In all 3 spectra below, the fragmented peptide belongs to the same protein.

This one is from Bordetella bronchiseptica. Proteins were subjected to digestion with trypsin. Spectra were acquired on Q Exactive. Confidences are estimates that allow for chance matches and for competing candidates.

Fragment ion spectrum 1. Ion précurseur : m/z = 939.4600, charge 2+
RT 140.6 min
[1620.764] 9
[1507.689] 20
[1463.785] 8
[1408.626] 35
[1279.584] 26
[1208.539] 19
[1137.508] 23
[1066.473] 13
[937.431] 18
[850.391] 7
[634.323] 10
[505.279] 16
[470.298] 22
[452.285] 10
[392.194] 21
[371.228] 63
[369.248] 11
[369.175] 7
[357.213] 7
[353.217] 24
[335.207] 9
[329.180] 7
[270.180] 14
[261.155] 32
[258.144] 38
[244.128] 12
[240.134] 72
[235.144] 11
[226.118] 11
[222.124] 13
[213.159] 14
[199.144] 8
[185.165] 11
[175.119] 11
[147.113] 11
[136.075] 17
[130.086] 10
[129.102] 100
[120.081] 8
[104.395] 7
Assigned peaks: y1 +K = 147.11; y2 +N = 261.16; y3 +M = 392.19; y4 +L = 505.28; y5 +E = 634.32; y7 +SE = 850.39; y8 +S = 937.43; y9 +E = 1066.47; y10 +A = 1137.51; y11 +A = 1208.54; y12 +A = 1279.58; y13 +E = 1408.63; y14 +V = 1507.69; y15 +L = 1620.76; b2 +EK = 258.14; b3 +L = 371.23; b4 +V = 470.30; y1-H2O = 129.10; y1-NH3 = 130.09; y2-NH3 = 244.13; b2-H2O = 240.13; b3-H2O = 353.22; b4-H2O = 452.29; int LV-CO = 185.17; int LV = 213.16
Possible identities:
1. EKLVEAAAESSEELMNK	0.99

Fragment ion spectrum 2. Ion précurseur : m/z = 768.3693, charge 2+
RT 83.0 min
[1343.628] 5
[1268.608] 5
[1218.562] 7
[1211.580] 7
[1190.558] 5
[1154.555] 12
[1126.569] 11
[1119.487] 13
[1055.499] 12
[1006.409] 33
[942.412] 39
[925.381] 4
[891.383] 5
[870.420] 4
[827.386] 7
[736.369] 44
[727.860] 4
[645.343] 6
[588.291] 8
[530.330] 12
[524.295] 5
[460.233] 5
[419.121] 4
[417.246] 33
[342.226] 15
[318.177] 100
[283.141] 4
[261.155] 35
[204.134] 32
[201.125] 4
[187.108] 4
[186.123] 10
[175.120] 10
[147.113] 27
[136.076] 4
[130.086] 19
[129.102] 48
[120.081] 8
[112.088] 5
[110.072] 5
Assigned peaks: y1 +K = 147.11; y2 +G = 204.13; y3 +G = 261.16; y4 +G = 318.18; y5 +V = 417.25; y6 +I = 530.33; b4 = 460.23; b5 +Q = 588.29; b8 +GMD = 891.38; b9 +D = 1006.41; b10 +I = 1119.49; b11 +V = 1218.56; y1-H2O = 129.10; y1-NH3 = 130.09; y2-H2O = 186.12; y2-NH3 = 187.11; b5-CH4SO = 524.30; b8-CH4SO = 827.39; b9-CH4SO = 942.41; b10-CH4SO = 1055.50; b12-CH4SO = 1211.58; b13-CH4SO = 1268.61; a11 = 1190.56; prec-CH4SO++ = 736.37; int GMDD = 419.12; Imm-R-NH3 = 112.09
Possible identities:
1. RGM(ox)VQGMDDIVGGGK	0.99

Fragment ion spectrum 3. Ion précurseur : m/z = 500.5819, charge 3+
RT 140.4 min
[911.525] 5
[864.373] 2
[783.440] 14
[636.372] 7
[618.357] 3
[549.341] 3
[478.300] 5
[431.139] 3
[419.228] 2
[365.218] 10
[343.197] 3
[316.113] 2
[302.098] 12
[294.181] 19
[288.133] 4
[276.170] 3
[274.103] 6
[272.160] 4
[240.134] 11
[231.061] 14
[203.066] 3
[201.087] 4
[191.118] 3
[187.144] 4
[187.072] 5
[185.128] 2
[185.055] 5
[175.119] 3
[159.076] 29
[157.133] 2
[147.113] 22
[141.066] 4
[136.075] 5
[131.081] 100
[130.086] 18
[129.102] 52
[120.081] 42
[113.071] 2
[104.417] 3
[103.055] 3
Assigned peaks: y1 +K = 147.11; y2 +F = 294.18; y3 +A = 365.22; y4 +L = 478.30; y5 +A = 549.34; y6 +S = 636.37; y7 +F = 783.44; y8 +K = 911.53; b2 +SA = 159.08; b3 +D = 274.10; b8 = 864.37; y1-H2O = 129.10; y1-NH3 = 130.09; y2-H2O = 276.17; y6-H2O = 618.36; b2-H2O = 141.07; a2 = 131.08; int AL-CO = 157.13; int AL = 185.13; int AD = 187.07; int AE = 201.09; int DD-CO = 203.07; int DD = 231.06; int SAL = 272.16; int ADD = 302.10; int DAE = 316.11; int SALA = 343.20; int FSAL = 419.23; int DDAE = 431.14; Imm-F = 120.08
Possible identities:
1. SADDAEKFSALAFK	0.99

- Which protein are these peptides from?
  Elongation factor G 1 (fusA1, Q7WRC7).

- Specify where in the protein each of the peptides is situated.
  EKLVEAAAESSEELMNK (220-236), SADDAEKFSALAFK (308-321), RGMVQGMDDIVGGGK (634-648).

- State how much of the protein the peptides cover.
  The sequence coverage is 46 of 700 residues, equal to 7%.